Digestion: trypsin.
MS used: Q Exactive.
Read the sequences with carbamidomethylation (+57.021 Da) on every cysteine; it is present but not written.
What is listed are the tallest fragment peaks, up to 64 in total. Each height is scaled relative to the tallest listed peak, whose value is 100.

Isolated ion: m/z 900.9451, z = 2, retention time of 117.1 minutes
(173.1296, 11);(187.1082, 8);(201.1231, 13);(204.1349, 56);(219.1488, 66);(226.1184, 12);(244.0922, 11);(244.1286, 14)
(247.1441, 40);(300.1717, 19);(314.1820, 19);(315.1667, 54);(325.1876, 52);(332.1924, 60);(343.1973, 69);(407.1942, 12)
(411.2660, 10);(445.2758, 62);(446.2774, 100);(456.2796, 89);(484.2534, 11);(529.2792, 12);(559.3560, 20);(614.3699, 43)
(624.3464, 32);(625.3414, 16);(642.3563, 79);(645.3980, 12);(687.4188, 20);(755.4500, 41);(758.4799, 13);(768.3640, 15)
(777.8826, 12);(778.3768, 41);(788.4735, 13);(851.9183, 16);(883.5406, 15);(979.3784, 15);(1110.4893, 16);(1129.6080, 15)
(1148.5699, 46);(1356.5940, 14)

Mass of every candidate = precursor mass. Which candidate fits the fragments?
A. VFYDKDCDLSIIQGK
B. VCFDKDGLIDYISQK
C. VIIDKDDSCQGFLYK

Answer: A
Matched fragment ions of the b and y series: 10 for A, 0 for B and 0 for C.

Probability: 0.99
Fragment matches: 187.1082 is y2-NH3; 204.1349 is y2; 219.1488 is a2; 247.1441 is b2; 314.1820 is y3-H2O; 315.1667 is y3-NH3; 332.1924 is y3; 407.1942 is internal YDK; 445.2758 is y4; 645.3980 is y6; 758.4799 is y7; 768.3640 is b6; 777.8826 is y13 2+; 1148.5699 is y10; 1356.5940 is b11